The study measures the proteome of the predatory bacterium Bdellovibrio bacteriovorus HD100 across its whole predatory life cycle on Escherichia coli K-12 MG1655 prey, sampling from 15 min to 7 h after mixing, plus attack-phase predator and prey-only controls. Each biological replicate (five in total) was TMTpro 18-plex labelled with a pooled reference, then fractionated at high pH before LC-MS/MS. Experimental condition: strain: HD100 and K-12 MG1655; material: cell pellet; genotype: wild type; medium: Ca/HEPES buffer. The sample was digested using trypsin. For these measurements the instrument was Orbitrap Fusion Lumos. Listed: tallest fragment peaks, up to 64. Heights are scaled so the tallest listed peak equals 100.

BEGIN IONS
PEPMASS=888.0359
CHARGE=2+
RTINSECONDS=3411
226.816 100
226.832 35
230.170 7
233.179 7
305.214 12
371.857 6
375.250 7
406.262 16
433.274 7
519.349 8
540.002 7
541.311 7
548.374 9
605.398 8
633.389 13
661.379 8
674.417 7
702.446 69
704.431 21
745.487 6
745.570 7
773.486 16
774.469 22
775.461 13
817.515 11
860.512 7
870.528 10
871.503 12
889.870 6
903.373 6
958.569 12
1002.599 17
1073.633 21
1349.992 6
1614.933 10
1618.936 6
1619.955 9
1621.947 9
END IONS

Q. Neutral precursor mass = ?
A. Neutral mass: 1774.057 Da; formula: (m/z − 1.00728) × 2.

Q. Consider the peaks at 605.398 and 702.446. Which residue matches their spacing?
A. Gap: 97.048 | Match: proline (P) | Residue mass: 97.053

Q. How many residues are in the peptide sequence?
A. 12 residues.

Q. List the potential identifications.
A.
1) (+304.21)-TINAIGQAPGPK(+304.21) 0.99

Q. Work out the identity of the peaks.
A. 548.374 (y2); 605.398 (y3); 702.446 (y4); 773.486 (y5); 958.569 (y7); 406.262 (b1); 519.349 (b2); 633.389 (b3); 704.431 (b4); 817.515 (b5); 1002.599 (b7); 1073.633 (b8); 305.214 (tag ion)

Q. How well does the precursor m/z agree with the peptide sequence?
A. The m/z calculates to 888.0372, so the error is -1.4 ppm.

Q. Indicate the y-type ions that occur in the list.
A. y2, y3, y4, y5 and y7.

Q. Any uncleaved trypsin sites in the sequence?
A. None were missed.

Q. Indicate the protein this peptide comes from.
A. FecR protein domain-containing protein (Bd2405, Q6MKI5), residues 525 to 536.